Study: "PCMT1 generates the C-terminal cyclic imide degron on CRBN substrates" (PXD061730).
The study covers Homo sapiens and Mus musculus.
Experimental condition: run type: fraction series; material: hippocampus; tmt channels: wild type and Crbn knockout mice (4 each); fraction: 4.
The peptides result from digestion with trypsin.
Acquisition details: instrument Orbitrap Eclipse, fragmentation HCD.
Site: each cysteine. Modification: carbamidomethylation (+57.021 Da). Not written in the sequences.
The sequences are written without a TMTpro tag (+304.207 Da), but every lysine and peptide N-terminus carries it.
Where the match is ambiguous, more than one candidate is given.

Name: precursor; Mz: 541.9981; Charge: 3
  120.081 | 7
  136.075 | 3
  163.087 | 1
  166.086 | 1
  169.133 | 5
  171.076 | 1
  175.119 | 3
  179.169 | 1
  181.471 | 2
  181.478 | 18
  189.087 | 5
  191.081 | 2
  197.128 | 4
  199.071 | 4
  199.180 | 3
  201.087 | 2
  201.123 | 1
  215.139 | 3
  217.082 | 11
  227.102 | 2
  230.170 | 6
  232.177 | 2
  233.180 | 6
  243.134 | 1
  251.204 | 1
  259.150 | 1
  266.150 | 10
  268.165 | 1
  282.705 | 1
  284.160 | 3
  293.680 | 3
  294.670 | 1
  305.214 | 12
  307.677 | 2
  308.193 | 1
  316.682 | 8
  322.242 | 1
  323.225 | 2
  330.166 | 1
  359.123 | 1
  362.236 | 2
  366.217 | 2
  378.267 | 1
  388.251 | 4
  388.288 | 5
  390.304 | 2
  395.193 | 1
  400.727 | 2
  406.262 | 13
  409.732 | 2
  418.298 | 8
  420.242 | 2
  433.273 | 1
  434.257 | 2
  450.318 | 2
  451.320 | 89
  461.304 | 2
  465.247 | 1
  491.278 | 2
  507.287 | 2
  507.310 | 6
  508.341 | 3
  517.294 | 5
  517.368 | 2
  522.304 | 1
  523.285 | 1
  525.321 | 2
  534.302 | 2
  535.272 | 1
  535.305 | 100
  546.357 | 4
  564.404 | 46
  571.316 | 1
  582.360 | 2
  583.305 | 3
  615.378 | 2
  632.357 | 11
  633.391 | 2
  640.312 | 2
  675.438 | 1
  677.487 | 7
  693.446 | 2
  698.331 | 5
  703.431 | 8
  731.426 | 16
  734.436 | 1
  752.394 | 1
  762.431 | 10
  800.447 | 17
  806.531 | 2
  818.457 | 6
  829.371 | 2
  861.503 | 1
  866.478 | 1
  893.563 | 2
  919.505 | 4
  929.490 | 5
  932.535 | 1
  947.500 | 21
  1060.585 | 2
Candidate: TEPVSELLK, 0.99
Formula: C61[13C]14H128N12[15N]4O22
Calculated mass: 1622.9740 Da
Precursor mass error: -1.0 ppm
Cleavages seen: 8 of 8
Protein: Cathepsin D (Ctsd, P18242)
Protein positions: 64-72
Precursor neutral mass: 1622.972 Da
Peptide ends: one end was not made by the enzyme
Residues the ladder does not order: none
Matched peaks:
- b(2), 535.31
- y(1), 451.32
- y(2), 564.40
- b(6), 947.50
- b(5)-18, 800.45
- b(4), 731.43
- b(1), 406.26
- whole tag, 305.21
- b(3), 632.36
- internal SE, 217.08
- internal PVS-18, 266.15
- a(4), 703.43
- y(3), 677.49
- a(2), 507.31
- b(5), 818.46
- internal SE-28, 189.09
- b(6)-18, 929.49
- b(2)-18, 517.29
- internal PV-28, 169.13
- internal SE-18, 199.07
- internal PV, 197.13
- a(6), 919.51
- internal EL-28, 215.14
- internal PVS, 284.16
- y(5), 893.56
- y(4), 806.53
- internal EP, 227.10
- b(7), 1060.59
- y(2)^2, 282.71
- internal SEL, 330.17
- internal EL, 243.13
- a(1), 378.27